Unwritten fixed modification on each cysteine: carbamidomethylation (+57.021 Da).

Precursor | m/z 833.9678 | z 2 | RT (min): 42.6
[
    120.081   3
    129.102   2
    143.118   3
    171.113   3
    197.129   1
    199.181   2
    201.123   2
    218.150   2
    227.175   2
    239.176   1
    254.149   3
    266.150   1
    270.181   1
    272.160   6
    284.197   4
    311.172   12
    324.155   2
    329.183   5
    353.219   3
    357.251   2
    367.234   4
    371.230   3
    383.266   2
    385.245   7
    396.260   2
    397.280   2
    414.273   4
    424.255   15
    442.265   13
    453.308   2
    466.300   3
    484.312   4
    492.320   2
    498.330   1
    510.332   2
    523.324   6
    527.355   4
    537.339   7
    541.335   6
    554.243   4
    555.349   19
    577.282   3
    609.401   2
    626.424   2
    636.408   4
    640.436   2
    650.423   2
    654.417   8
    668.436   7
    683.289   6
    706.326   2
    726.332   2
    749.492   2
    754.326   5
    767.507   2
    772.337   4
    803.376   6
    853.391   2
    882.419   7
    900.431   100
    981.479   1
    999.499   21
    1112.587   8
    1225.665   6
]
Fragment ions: y2 +AK at 218.150 | y5 +TEE at 577.282 | y6 +E at 706.326 | y7 +P at 803.376 | y8 +P at 900.431 | y9 +V at 999.499 | y10 +L at 1112.587 | y11 +L at 1225.665 | b2 +GI at 171.113 | b3 +I at 284.197 | b4 +S at 371.230 | b5 +A at 442.265 | b6 +L at 555.349 | b7 +L at 668.436 | b8 +V at 767.507 | y1-H2O at 129.102 | y2-NH3 at 201.123 | y3-H2O at 329.183 | y8-H2O at 882.419 | y9-H2O at 981.479 | b4-H2O at 353.219 | b5-H2O at 424.255 | b6-H2O at 537.339 | b7-H2O at 650.423 | b8-H2O at 749.492 | a2 at 143.118 | a5 at 414.273 | a6 at 527.355 | a7 at 640.436 | internal VP at 197.129 | internal II-CO at 199.181 | internal II at 227.175 | internal ISA-H2O at 254.149 | internal ISA at 272.160 | internal PPE at 324.155 | internal IISA at 385.245 | internal ALLV at 397.280 | internal PPETE at 554.243 | internal PPETEE at 683.289
First choice: GIISALLVPPETEEAK
Confidence in the match: 0.99
Other contenders: none in contention
Elemental formula: C75H127N17O25
Precursor mass error: +1.3 ppm
Cleavages seen: 11 of 15
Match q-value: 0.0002
Species: Homo sapiens

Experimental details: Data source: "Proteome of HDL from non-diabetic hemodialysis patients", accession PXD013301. The sample analysed here came from Homo sapiens. Sample conditions: material: HDL from plasma; clinical group: healthy control (potential kidney donor). Protease used: trypsin. Analysis was carried out on Q Exactive.